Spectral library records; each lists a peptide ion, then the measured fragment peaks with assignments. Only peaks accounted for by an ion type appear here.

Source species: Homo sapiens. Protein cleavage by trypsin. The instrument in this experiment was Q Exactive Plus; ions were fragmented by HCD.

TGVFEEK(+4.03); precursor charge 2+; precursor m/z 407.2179
120.081	313	Imm-F
131.082	451	a_2
133.127	196	y_1-18
134.112	110	y_1-17
151.138	235	y_1
159.077	658	b_2
258.146	105	b_3
262.170	340	y_2-18
280.181	431	y_2
304.166	87	int(GVF)
391.212	312	y_3-18
409.223	212	y_3
433.208	74	int(GVFE)
556.292	999	y_4
655.359	376	y_5
712.383	772	y_6
Est. probability: 99%

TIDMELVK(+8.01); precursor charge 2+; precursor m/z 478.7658
102.055	14	Imm-E
137.117	32	y_1-18
155.127	75	y_1
187.144	999	a_2
197.129	13	b_2-18
201.123	10	int(ID-28)
215.139	80	b_2
219.080	42	int(DM-28)
229.118	12	int(ID)
243.133	14	int(EL)
247.075	78	int(DM)
254.196	93	y_2
261.090	15	int(ME)
330.166	17	b_3
367.281	48	y_3
374.173	21	int(MEL)
376.118	267	int(DME)
461.207	13	b_4
489.202	151	int(IDME)
496.323	28	y_4
627.365	61	y_5
742.391	377	y_6
855.474	32	y_7
Est. probability: 99%

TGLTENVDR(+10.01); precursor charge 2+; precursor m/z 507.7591
131.082	142	a_2
143.118	64	int(GL-28)
159.077	291	b_2
171.112	29	int(GL)
185.127	227	y_1
187.144	90	int(LT-28)
197.130	25	int(LT-18)
203.103	29	int(TE-28)
215.139	67	int(LT)
231.098	44	int(TE)
254.150	42	b_3-18
272.160	122	b_3
300.155	63	y_2
355.198	53	b_4-18
363.176	31	y_6-18^2
373.208	27	b_4
399.224	58	y_3
419.718	26	y_7-18^2
448.230	54	y_8-18^2
496.240	23	y_4-17
498.755	24	precursor-18^2
513.262	254	y_4
624.297	56	y_5-18
642.309	413	y_5
725.341	60	y_6-18
743.357	999	y_6
856.441	175	y_7
895.446	24	y_8-18
913.463	198	y_8
Est. probability: 99%